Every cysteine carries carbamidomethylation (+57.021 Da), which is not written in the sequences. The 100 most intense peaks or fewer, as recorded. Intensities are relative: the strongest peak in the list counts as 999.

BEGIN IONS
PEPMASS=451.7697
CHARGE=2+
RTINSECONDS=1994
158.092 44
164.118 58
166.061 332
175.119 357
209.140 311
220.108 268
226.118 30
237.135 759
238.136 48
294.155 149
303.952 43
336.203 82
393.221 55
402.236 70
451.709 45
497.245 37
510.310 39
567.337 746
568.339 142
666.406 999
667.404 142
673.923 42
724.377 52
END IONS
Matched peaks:
ion	m/z
y1	175.119
y5	567.337
y6	666.406
y7²⁺	402.236
b2	237.135
b3	336.203
b4	393.221
y1-NH3	158.092
a2	209.140
int HVG	294.155
b2 13C	238.136
y5 13C	568.339
y6 13C	667.404
Likeliest peptide: VHVGHVVR
Probability correct: 0.99
Molecular formula: C40H67N15O9
Mass error: +0.3 ppm
Intensity explained: 81%
Backbone bonds with an ion: 5 of 7
Source protein: Kanadaptin (SLC4A1AP, Q9BWU0)
Position in protein: 203-210

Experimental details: Origin (species): Homo sapiens. The protein sample was treated with trypsin for digestion. Spectra were acquired on Q Exactive HF.